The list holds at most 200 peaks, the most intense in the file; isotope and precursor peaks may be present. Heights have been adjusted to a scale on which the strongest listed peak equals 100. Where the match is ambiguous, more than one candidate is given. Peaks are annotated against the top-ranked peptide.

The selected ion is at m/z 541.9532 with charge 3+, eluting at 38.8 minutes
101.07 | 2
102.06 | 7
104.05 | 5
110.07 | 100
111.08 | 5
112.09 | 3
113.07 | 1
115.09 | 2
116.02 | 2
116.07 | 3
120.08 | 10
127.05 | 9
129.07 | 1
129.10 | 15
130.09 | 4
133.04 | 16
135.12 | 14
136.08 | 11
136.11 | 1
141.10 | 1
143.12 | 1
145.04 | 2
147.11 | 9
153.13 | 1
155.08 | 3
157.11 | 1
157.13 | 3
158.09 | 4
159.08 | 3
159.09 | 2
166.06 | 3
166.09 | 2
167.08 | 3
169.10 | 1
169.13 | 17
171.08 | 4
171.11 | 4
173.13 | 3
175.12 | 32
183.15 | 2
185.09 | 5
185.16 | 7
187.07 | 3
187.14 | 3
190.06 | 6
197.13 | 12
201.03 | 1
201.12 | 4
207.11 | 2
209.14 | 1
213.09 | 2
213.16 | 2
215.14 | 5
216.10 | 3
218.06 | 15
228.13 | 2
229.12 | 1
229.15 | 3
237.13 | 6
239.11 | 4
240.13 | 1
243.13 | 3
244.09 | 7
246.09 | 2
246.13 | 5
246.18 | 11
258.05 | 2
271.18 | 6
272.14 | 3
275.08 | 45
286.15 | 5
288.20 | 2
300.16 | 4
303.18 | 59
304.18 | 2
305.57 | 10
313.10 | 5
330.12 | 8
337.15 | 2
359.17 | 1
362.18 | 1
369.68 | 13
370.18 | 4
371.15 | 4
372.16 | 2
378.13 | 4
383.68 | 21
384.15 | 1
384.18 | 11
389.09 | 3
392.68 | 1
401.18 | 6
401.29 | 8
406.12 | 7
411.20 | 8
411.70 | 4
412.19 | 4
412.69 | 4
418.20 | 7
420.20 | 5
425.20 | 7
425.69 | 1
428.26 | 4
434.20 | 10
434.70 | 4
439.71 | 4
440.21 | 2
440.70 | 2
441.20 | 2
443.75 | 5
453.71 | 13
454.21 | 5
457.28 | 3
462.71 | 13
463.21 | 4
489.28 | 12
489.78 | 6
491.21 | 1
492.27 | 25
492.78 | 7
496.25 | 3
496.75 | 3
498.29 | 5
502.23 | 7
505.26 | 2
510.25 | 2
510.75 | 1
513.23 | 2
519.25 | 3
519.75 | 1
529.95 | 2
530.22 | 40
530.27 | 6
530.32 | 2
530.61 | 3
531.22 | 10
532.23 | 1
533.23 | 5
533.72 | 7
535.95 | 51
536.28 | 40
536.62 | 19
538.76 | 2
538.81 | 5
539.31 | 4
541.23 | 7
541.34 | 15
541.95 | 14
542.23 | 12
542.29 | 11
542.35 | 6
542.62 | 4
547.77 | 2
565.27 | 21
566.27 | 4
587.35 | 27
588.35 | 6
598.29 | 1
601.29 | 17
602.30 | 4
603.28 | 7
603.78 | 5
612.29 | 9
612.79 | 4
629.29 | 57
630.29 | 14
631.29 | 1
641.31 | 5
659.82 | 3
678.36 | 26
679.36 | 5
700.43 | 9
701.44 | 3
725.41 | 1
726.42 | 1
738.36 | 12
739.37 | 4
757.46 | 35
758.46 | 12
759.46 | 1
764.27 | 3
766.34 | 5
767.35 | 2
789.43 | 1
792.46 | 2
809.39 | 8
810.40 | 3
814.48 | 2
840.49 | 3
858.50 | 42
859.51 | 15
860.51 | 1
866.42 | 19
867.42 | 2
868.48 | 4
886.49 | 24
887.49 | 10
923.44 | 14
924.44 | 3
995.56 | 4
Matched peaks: 175.12 [y(1) +R]; 288.20 [y(2) +L]; 401.29 [y(3) +L]; 530.32 [y(4) +E]; 587.35 [y(5) +G]; 700.43 [y(6) +L]; 757.46 [y(7) +G]; 858.50 [y(8) +T]; 995.56 [y(9) +H]; 498.29 [y(9)²⁺]; 272.14 [b(2) +RD]; 401.18 [b(3) +E]; 530.22 [b(4) +E]; 629.29 [b(5) +V]; 766.34 [b(6) +H]; 383.68 [b(6)²⁺]; 434.20 [b(7)²⁺ +T]; 462.71 [b(8)²⁺ +G]; 519.25 [b(9)²⁺ +L]; 547.77 [b(10)²⁺ +G]; 612.29 [b(11)²⁺ +E]; 157.11 [y(1)-H2O]; 158.09 [y(1)-NH3]; 271.18 [y(2)-NH3]; 840.49 [y(8)-H2O]; 489.28 [y(9)-H2O²⁺]; 538.81 [y(10)-H2O²⁺]; 384.15 [b(3)-NH3]; 425.20 [b(7)-H2O²⁺]; 453.71 [b(8)-H2O²⁺]; 510.25 [b(9)-H2O²⁺]; 538.76 [b(10)-H2O²⁺]; 603.28 [b(11)-H2O²⁺]; 659.82 [b(12)-H2O²⁺]; 502.23 [a(4)]; 601.29 [a(5)]; 535.95 [precursor-H2O³⁺]; 541.95 [precursor³⁺]; 143.12 [internal GL-CO]; 159.08 [internal TG]; 171.11 [internal GL]; 187.07 [internal GE]; 201.12 [internal EV-CO]; 209.14 [internal VH-CO]; 215.14 [internal EL-CO]; 228.13 [internal GLG]; 229.12 [internal EV]; 237.13 [internal VH]; 239.11 [internal HT]; 243.13 [internal EL]; 300.16 [internal LGE]; 102.06 [E immonium]; 110.07 [H immonium]; 112.09 [R-NH3 immonium]; 111.08 [H immonium isotope]; 384.18 [b(6)²⁺ isotope]; 434.70 [b(7)²⁺ isotope]; 454.21 [b(8)-H2O²⁺ isotope]; 463.21 [b(8)²⁺ isotope]; 489.78 [y(9)-H2O²⁺ isotope]; 510.75 [b(9)-H2O²⁺ isotope]; 519.75 [b(9)²⁺ isotope]; 536.28 [precursor-H2O³⁺ isotope]; 536.62 [precursor-H2O³⁺ 2nd isotope]; 542.29 [precursor³⁺ isotope]; 542.62 [precursor³⁺ 2nd isotope]; 588.35 [y(5) isotope]; 602.30 [a(5) isotope]; 603.78 [b(11)-H2O²⁺ isotope]; 612.79 [b(11)²⁺ isotope]; 630.29 [b(5) isotope]; 631.29 [b(5) 2nd isotope]; 701.44 [y(6) isotope]; 758.46 [y(7) isotope]; 759.46 [y(7) 2nd isotope]; 767.35 [b(6) isotope]; 859.51 [y(8) isotope]; 860.51 [y(8) 2nd isotope]
Proposed sequence: RDEEVHTGLGELLR, high, 99%
Modified residues: none
Monoisotopic mass: 1622.8376 Da
Matched intensity: 52%
Taxon: Mus musculus
Stretches of unproven order: R1-D2

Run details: The sample is from Mus musculus. The sample: treatment: pulsed SILAC heavy lysine diet. Digest: trypsin. Spectra were acquired by HCD fragmentation.